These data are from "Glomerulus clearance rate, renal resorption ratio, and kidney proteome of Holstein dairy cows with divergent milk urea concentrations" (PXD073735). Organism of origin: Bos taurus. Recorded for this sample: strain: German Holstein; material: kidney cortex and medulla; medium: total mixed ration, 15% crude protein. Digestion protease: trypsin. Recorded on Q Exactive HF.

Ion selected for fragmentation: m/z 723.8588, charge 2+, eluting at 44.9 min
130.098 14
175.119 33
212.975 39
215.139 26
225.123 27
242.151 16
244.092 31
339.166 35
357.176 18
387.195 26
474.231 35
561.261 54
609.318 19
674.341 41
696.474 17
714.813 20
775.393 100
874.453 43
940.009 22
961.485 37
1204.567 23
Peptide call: ELNESVTLSSPDR (0.99)
Molecular formula: C59H99N17O25
Calculated mass: 1445.6998 Da
Share of listed intensity explained: 78%
Backbone bonds with an ion: 10 of 12
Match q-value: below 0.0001
Order not fixed by the main ion series: E1-L2, P11-D12
Assigned peaks: 175.119 y1, 215.139 a2, 225.123 b2-H2O, 244.092 NE internal, 339.166 b3-H2O, 357.176 b3, 387.195 y3, 474.231 y4, 561.261 y5, 674.341 y6, 775.393 y7, 874.453 y8, 961.485 y9, 1204.567 y11